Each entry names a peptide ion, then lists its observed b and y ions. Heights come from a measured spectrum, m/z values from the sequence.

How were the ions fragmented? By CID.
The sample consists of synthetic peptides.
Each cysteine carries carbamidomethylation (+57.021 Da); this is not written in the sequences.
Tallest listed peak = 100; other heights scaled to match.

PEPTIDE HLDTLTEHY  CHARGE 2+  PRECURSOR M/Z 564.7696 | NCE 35
m=474.233;h=100 <b8^2>
m=878.389;h=75 <y7>
m=810.399;h=46 <b7>
m=251.150;h=43 <b2>
m=991.473;h=23 <y8>
m=319.140;h=22 <y2>
m=763.362;h=17 <y6>
m=366.177;h=9 <b3>
m=549.230;h=8 <y4>
m=580.309;h=6 <b5>
m=681.357;h=6 <b6>
m=662.314;h=4 <y5>
m=448.183;h=4 <y3>
m=947.458;h=4 <b8>
m=467.225;h=3 <b4>
m=234.116;h=2 <b4^2>
m=182.081;h=1 <y1>
m=496.240;h=1 <y8^2>
m=405.703;h=1 <b7^2>
m=341.182;h=1 <b6^2>
m=382.185;h=1 <y6^2>
m=331.661;h=1 <y5^2>
m=275.119;h=1 <y4^2>

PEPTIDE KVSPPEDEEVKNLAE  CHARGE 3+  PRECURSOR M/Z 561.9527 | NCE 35
m=768.899;h=100 <b14^2>
m=733.380;h=28 <b13^2>
m=506.235;h=4 <b9^2>
m=574.320;h=4 <y5>
m=676.838;h=4 <b12^2>
m=673.388;h=3 <y6>
m=219.098;h=2 <y2>
m=685.328;h=2 <y12^2>
m=315.203;h=2 <b3>
m=619.817;h=2 <b11^2>
m=441.714;h=2 <b8^2>
m=802.430;h=1 <y7>
m=638.351;h=1 <b6>
m=778.378;h=1 <y14^2>
m=1110.531;h=1 <b10>
m=1011.463;h=1 <b9>
m=555.769;h=1 <b10^2>
m=882.420;h=1 <b8>
m=446.225;h=1 <y4>
m=523.754;h=1 <y9^2>
m=753.378;h=1 <b7>
m=337.198;h=1 <y6^2>
m=728.844;h=1 <y13^2>
m=228.171;h=1 <b2>
m=636.801;h=1 <y11^2>
m=412.255;h=1 <b4>
m=466.240;h=1 <y8^2>
m=377.193;h=1 <b7^2>
m=401.719;h=1 <y7^2>
m=332.182;h=1 <y3>
m=319.679;h=1 <b6^2>
m=509.308;h=1 <b5>
m=1046.500;h=1 <y9>
m=931.473;h=1 <y8>
m=255.158;h=1 <b5^2>
m=1238.626;h=1 <b11>
m=588.275;h=1 <y10^2>

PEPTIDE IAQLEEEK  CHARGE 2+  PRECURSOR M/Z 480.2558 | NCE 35
m=775.383;h=100 <y6>
m=647.325;h=62 <y5>
m=846.420;h=35 <y7>
m=388.195;h=30 <y6^2>
m=534.241;h=27 <y4>
m=185.128;h=27 <b2>
m=313.187;h=24 <b3>
m=276.155;h=11 <y2>
m=405.198;h=11 <y3>
m=426.271;h=10 <b4>
m=684.356;h=8 <b6>
m=555.314;h=5 <b5>
m=813.399;h=5 <b7>
m=423.714;h=5 <y7^2>
m=147.113;h=2 <y1>
m=324.166;h=1 <y5^2>
m=267.624;h=1 <y4^2>

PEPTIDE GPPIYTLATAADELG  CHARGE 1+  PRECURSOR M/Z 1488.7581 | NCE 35
m=813.451;h=100 <b8>
m=985.535;h=88 <b10>
m=742.413;h=86 <b7>
m=1171.599;h=84 <b12>
m=1300.642;h=68 <b13>
m=914.498;h=47 <b9>
m=1056.572;h=46 <b11>
m=1431.737;h=36 <y14>
m=1413.726;h=33 <b14>
m=629.329;h=25 <b6>
m=860.436;h=24 <y9>
m=1334.684;h=10 <y13>
m=747.352;h=10 <y8>
m=961.484;h=8 <y10>
m=1124.547;h=7 <y11>
m=528.282;h=7 <b5>

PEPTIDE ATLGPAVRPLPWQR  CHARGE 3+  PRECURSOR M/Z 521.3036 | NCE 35
m=695.409;h=100 <y12^2>
m=610.356;h=76 <b7>
m=610.357;h=76 <y10^2>
m=638.867;h=66 <y11^2>
m=343.198;h=12 <b4>
m=173.092;h=7 <b2>
m=488.801;h=4 <b10^2>
m=586.310;h=3 <y4>
m=476.777;h=3 <y7^2>
m=383.732;h=2 <b8^2>
m=796.446;h=2 <y6>
m=398.727;h=2 <y6^2>
m=745.933;h=1 <y13^2>
m=286.176;h=1 <b3>
m=561.830;h=1 <y9^2>
m=293.658;h=1 <y4^2>
m=432.259;h=1 <b9^2>
m=245.132;h=1 <y3^2>
m=630.367;h=1 <b12^2>
m=694.396;h=1 <b13^2>
m=537.327;h=1 <b11^2>
m=699.394;h=1 <y5>
m=440.250;h=1 <b5>
m=175.119;h=1 <y1>
m=766.457;h=1 <b8>
m=303.178;h=1 <y2>
m=976.594;h=1 <b10>